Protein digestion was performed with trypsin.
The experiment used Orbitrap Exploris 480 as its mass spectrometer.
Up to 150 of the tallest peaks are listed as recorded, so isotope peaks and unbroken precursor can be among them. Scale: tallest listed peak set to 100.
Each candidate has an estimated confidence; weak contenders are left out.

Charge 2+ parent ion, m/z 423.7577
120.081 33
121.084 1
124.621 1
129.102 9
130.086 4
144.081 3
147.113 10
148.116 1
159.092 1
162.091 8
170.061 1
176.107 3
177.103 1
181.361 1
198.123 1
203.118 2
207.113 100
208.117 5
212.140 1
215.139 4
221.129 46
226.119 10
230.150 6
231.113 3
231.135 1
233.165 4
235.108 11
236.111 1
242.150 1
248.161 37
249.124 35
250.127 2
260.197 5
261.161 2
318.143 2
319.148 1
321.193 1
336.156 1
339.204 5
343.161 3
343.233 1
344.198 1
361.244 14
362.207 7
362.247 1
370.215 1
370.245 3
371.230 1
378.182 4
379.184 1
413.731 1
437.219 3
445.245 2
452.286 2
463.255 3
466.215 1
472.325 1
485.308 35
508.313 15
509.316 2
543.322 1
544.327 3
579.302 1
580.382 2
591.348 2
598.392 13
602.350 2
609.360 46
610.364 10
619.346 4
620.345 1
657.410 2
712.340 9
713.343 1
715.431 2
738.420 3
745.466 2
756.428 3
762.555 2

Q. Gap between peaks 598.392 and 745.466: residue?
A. For a gap of 147.074, the match is phenylalanine (F), with residue mass 147.068.

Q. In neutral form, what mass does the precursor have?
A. That works out to 845.501 Da: (m/z − 1.00728) × 2.

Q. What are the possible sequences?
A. TFIPQIK, 95%

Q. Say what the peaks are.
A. 221.129: a2+; 249.124: b2+; 485.308: y4+; 120.081: F immonium; 598.392: y5+; 147.113: y1+; 129.102: y1-H2O+; 362.207: b3+; 339.204: internal IPQ; 260.197: y2+; 130.086: y1-NH3+; 231.113: b2-H2O+; 370.245: y3-H2O+; 745.466: y6+; 250.127: b2+ M+1; 452.286: internal IPQI; 371.230: y3-NH3+; 344.198: b3-H2O+; 121.084: F immonium M+1; 148.116: y1+ M+1
Likely interfering peptide: SFTFITK [z=2] - 235.108: b2+; 248.161: y2+; 336.156: b3+; 361.244: y3+; 508.313: y4+; 609.360: y5+; 756.428: y6+